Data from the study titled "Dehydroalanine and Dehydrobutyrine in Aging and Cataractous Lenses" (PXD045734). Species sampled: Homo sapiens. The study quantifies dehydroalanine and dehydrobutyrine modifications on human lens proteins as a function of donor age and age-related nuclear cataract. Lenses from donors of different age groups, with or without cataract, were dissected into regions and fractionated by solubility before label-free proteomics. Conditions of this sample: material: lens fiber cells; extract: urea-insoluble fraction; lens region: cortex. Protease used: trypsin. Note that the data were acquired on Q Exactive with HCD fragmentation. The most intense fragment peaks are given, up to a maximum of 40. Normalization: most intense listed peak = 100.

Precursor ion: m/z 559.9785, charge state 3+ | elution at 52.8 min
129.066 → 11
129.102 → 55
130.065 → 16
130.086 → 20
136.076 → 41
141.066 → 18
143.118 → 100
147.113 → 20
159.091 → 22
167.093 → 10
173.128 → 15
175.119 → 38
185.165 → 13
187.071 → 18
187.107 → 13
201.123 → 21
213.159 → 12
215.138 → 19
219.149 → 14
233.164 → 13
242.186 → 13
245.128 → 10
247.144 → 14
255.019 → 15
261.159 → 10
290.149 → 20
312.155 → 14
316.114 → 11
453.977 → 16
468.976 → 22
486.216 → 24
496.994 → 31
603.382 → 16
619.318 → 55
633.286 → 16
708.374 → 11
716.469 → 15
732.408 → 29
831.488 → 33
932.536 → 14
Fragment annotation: 147.113 y1 | 603.382 y5 | 716.469 y6 | 831.488 y7 | 932.536 y8 | 486.216 b4 | 633.286 b5 | 129.102 y1-H2O | 130.086 y1-NH3 | 143.118 a1 | 316.114 int. GEE
Proposed sequence: (cam)-IGEEFLTDLSQLKK - moderate